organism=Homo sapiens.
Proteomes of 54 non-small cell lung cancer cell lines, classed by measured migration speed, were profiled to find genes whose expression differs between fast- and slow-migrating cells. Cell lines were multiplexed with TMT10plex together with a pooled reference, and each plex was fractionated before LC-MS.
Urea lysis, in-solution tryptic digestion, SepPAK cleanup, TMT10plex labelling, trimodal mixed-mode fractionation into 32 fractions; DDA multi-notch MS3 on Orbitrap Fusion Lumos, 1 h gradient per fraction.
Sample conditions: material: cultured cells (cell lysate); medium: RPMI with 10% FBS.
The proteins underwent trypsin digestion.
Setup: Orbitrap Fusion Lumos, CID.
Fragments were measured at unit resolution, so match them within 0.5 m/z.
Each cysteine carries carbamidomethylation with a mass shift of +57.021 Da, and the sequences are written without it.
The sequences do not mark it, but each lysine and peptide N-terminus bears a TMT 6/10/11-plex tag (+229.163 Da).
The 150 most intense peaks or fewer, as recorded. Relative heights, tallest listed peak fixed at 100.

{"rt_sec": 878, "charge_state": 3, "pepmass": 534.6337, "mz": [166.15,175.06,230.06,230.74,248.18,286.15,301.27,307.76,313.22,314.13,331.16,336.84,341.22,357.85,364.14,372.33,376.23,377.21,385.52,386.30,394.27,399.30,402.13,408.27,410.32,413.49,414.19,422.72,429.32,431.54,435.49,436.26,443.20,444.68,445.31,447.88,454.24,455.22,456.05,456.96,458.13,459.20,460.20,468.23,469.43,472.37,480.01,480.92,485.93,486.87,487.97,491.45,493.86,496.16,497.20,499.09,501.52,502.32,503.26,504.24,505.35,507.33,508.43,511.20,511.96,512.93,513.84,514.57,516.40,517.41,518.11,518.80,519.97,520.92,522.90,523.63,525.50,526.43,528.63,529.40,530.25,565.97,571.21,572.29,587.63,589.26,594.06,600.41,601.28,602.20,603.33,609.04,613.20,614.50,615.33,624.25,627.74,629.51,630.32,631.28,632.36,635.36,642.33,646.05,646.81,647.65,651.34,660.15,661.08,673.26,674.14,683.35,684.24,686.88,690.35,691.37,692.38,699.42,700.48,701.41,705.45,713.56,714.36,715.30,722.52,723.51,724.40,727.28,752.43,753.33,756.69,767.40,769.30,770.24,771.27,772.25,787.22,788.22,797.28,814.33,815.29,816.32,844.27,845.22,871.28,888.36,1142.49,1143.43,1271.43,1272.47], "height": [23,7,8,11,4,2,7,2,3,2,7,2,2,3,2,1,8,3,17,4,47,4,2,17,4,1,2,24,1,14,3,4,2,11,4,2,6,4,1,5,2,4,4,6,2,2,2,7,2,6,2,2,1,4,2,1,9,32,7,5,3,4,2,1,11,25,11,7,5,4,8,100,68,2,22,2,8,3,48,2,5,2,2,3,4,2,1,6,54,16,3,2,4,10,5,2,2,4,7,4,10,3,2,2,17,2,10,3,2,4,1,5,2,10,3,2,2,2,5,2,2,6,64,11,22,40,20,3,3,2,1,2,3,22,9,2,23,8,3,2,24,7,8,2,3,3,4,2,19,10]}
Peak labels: [(175.06, "y1 +R"), (331.16, "y2 +R"), (166.15, "y2(2+)"), (230.74, "y3(2+) +E"), (787.22, "y6 +PTE"), (394.27, "y6(2+)"), (888.36, "y7 +T"), (444.68, "y7(2+)"), (501.52, "y8(2+) +L"), (651.34, "y12(2+)"), (402.13, "b2 +AT"), (459.20, "b3 +G"), (530.25, "b4 +A"), (601.28, "b5 +A"), (815.29, "b7 +LT"), (408.27, "b7(2+)"), (1142.49, "b10 +PTE"), (1271.43, "b11 +E"), (770.24, "y6-NH3"), (714.36, "b12(2+) or b6"), (528.63, "p-H2O(3+)"), (602.20, "b5+i"), (771.27, "y6-NH3+i"), (788.22, "y6+i"), (816.32, "b7+i"), (1272.47, "b11+i")]
Proposed peptide: ATGAALTPTEERR
Posterior probability: 99%
Modified residues: only the fixed ones
Calculated mass: 1600.8736 Da
Share of listed intensity explained: 37%
Bond coverage: 10 of 12
Stretches of unproven order: P8-E10